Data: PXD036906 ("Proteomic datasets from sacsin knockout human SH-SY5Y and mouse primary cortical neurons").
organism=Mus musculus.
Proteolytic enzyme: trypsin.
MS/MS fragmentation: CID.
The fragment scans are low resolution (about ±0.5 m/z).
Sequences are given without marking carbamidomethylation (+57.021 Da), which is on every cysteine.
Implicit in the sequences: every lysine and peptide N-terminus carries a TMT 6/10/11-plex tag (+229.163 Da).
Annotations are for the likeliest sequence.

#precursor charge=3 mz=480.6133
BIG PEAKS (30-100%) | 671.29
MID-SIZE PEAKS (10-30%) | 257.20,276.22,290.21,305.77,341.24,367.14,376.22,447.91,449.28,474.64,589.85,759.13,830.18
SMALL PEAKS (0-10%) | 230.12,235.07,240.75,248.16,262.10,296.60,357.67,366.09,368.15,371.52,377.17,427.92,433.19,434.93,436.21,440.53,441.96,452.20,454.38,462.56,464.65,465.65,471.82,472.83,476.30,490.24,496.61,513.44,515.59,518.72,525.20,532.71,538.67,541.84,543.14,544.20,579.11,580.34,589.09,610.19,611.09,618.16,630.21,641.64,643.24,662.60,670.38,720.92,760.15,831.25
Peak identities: 305.77 y(3)^2; 830.18 b(6); 257.20 y(2)^2; 449.28 y(6)^2; 376.22 y(1); 474.64 precursor-18^3; 759.13 b(5); 341.24 y(4)^2; 610.19 y(3); 543.14 b(3); 525.20 b(3)-18; 532.71 b(8)^2; 760.15 b(5) isotope; 831.25 b(6) isotope; 611.09 y(3) isotope; 377.17 y(1) isotope; 544.20 b(3) isotope
Candidate peptides:
#1 ALESEAPHK [confident]
PTMs: only the fixed ones
Elemental formula: C58[13C]8H108N14[15N]2O19
Calculated monoisotopic mass: 1438.8186 Da
Precursor error: -0.3 ppm
Intensity explained: 32%
From protein: CDKN2A-interacting protein (Cdkn2aip, Q8BI72)
Residues: 223-231
Protein's organism: Mus musculus